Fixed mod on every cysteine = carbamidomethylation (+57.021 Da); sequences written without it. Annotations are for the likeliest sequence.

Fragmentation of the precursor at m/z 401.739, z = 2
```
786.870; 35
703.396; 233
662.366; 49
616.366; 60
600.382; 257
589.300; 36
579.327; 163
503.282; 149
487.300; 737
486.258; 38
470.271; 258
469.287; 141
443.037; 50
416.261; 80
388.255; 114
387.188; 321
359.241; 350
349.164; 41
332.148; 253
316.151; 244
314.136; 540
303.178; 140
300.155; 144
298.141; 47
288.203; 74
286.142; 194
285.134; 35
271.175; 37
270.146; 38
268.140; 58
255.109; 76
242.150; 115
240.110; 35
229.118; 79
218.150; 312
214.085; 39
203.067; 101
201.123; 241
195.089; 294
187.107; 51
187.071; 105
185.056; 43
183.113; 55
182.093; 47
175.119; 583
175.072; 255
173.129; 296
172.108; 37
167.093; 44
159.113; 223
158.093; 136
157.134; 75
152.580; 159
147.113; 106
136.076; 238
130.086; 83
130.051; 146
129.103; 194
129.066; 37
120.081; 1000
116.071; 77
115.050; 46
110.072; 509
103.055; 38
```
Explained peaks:
129.10 → y1-18
130.09 → y1-17
147.11 → y1
159.11 → a2
187.11 → b2
201.12 → y2-17
218.15 → y2
388.26 → y4
486.26 → b5
503.28 → y5
616.37 → y6
703.40 → y7
Plausible peptides:
* VSIDAVAK (confidence 90%)
PTMs: none
Elemental formula: C35H63N9O12
Share of listed intensity explained: 17%
Backbone bonds with an ion: 7 of 7
Source protein: Uncharacterized protein (HMPREF9195_00219, A0AA87NRF9)
Protein positions: 635-642
Measured neutral mass: 801.463 Da
Order taken from the database: none

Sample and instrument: For digestion, trypsin was used. Instrument of acquisition: Q Exactive.